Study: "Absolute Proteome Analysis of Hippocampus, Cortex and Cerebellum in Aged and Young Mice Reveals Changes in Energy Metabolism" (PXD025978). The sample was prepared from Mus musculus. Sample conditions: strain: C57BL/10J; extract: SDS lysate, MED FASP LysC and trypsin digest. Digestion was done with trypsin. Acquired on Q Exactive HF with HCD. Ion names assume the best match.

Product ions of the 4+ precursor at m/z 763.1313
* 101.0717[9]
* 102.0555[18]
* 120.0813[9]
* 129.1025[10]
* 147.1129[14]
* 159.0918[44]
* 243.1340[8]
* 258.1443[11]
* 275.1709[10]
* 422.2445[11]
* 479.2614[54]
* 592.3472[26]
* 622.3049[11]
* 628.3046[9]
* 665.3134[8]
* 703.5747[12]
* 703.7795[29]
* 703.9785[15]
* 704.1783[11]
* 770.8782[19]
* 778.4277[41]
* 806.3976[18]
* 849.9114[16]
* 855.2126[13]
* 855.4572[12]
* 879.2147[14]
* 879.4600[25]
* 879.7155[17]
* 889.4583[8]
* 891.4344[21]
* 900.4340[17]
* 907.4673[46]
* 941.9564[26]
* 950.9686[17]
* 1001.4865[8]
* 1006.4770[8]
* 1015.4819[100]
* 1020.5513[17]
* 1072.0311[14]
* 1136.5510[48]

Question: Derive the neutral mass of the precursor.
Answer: The expression (m/z − 1.00728) × 4 evaluates to 3048.496 Da.

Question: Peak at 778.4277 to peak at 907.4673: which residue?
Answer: The spacing comes out at 129.0396. That corresponds to glutamate (E), residue mass 129.0426.

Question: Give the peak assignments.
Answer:
  147.1129 y1+
  275.1709 y2+
  422.2445 y3+
  479.2614 y4+
  592.3472 y5+
  778.4277 y6+
  907.4673 y7+
  1020.5513 y8+
  770.8782 b13++
  806.3976 b14++
  849.9114 b15++
  900.4340 b16++
  950.9686 b17++
  1015.4819 b18++
  1072.0311 b19++
  1136.5510 b20++
  129.1025 y1-H2O+
  258.1443 y2-NH3+
  889.4583 y7-H2O+
  891.4344 b16-H2O++
  941.9564 b17-H2O++
  1006.4770 b18-H2O++
  102.0555 a1+
  243.1340 int. LE
  101.0717 immonium Q
  120.0813 immonium F
  159.0918 immonium W

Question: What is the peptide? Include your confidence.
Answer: ERTAQQQLEQRGDASTTEIEWLGFQK, probability 99%

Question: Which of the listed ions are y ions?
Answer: y1, y2, y3, y4, y5, y6, y7 and y8.